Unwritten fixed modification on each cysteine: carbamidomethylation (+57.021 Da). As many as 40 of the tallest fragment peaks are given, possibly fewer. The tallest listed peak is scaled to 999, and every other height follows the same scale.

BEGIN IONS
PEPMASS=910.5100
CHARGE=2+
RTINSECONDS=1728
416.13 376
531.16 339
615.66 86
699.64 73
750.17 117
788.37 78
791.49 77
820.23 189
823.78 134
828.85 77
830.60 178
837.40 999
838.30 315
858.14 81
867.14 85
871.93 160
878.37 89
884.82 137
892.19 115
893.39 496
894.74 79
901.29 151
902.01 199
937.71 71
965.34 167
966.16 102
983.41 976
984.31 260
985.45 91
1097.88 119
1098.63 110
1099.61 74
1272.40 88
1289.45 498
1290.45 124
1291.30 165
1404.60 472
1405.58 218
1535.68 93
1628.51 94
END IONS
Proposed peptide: RKPLNIDHLSDDKLR
Match confidence: probable, 90%
Other candidates: none
Mass error: -0.5 ppm
Backbone bonds with an ion: 4 of 14
Precursor neutral mass: 1819.005 Da
Residues the ladder does not order: R1-K2, P3-D7, H8-D11, K13-R15
Fragment assignments: 416.13: y(3), 531.16: y(4), 820.23: b(7)-NH3, 837.40: b(7), 838.30: b(7) iso1, 901.29: p-H2O²⁺, 965.34: y(8)-H2O, 966.16: y(8)-H2O iso1, 983.41: y(8), 984.31: y(8) iso1, 1289.45: b(11), 1290.45: b(11) iso1, 1404.60: b(12), 1405.58: b(12) iso1, 1535.68: y(13)

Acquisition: The digestion used trypsin. Fragmentation = CID. MS2 resolution: low (0.5 m/z tolerance).